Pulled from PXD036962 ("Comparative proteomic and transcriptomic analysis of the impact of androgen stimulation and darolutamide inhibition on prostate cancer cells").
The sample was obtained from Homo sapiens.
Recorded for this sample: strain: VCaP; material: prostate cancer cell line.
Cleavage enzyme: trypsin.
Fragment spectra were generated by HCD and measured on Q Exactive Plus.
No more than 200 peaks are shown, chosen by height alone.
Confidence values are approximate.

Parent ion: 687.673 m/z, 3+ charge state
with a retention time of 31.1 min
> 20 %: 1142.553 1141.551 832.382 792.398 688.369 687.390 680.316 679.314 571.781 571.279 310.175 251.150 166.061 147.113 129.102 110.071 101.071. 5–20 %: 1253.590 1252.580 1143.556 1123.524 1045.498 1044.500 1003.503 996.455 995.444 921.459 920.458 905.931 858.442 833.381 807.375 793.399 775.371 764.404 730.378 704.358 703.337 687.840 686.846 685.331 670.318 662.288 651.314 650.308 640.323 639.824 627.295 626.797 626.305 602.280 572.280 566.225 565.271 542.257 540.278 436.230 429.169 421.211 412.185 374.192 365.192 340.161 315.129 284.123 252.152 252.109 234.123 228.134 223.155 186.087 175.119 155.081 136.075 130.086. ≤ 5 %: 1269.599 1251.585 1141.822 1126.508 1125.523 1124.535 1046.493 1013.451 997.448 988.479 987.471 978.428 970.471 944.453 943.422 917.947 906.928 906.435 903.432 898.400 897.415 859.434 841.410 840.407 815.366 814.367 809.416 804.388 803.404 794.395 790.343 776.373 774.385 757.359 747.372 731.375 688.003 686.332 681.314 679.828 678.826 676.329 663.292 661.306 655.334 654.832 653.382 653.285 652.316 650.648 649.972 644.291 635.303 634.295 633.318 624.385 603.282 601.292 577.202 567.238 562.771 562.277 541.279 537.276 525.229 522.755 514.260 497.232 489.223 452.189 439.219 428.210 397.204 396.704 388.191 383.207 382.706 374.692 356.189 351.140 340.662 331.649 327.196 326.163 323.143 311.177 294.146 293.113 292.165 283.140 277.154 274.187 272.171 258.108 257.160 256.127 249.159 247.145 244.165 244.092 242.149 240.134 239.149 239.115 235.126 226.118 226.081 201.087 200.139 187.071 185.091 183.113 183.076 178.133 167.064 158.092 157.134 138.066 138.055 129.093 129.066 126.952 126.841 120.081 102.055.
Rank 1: IHNAENIQPGEQKYEYK
P(correct): 0.99
Also possible: none found
Modifications: none; Calculated monoisotopic mass: 2059.9963 Da; Explained intensity: 67%; Backbone bonds with an ion: 16 of 16; From protein: Eukaryotic translation initiation factor 4 gamma 1 (EIF4G1, Q04637); Precursor neutral mass: 2059.997 Da; Order not shown by the fragments: none
Matched peaks:
101.07,imm(Q)
102.06,imm(E)
110.07,imm(H)
129.10,y1-H2O
130.09,y1-NH3
136.08,imm(Y)
147.11,y1
155.08,internal PG
158.09,internal NA-CO
183.08,internal AE-H2O
186.09,internal NA
187.07,internal GE
200.14,internal NI-CO
201.09,internal AE
223.16,a2
226.08,internal EN-H2O
226.12,internal QP
228.13,internal NI
242.15,internal IQ
244.09,internal EN
251.15,b2
252.11,internal HN
252.15,b2 isotope
257.16,internal QK
258.11,internal EQ
283.14,b5++
284.12,internal PGE
292.17,y2-H2O
293.11,internal YE
310.18,y2
311.18,y2 isotope
315.13,internal NAE
323.14,internal HNA
331.65,b6-NH3++
340.16,b6++
340.66,b6++ isotope
365.19,b3
388.19,b7-NH3++
396.70,b7++
397.20,b7++ isotope
421.21,y3-H2O
428.21,internal AENI
429.17,internal NAEN
436.23,b4
439.22,y3
452.19,internal HNAE
522.76,y8++
537.28,a5
540.28,internal PGEQK
541.28,internal PGEQK isotope
562.28,y9-H2O++
562.77,y9-NH3++
565.27,b5
571.28,y9++
571.78,y9++ isotope
572.28,y9++ 2nd isotope
602.28,y4
603.28,y4 isotope
626.31,y10-H2O++
626.80,y10-NH3++
627.30,y10-NH3++ isotope
649.97,y16+++
650.31,y16+++ isotope
650.65,y16+++ 2nd isotope
661.31,b6-H2O
662.29,b6-NH3
663.29,b6-NH3 isotope
679.31,b6
680.32,b6 isotope
681.31,b6 2nd isotope
703.34,internal PGEQKY
730.38,y5
731.38,y5 isotope
764.40,a7
774.39,b7-H2O
775.37,b7-NH3
776.37,b7-NH3 isotope
792.40,b7
793.40,b7 isotope
804.39,y13-H2O++
841.41,y6-NH3
858.44,y6
897.42,y15-NH3++
903.43,b8-NH3
905.93,y15++
906.44,y15++ isotope
920.46,b8
921.46,b8 isotope
987.47,y7
988.48,y7 isotope
1044.50,y8
1045.50,y8 isotope
1046.49,y8 2nd isotope
1141.55,y9
1142.55,y9 isotope
1143.56,y9 2nd isotope
1251.59,y10-H2O
1252.58,y10-NH3
1253.59,y10-NH3 isotope
1269.60,y10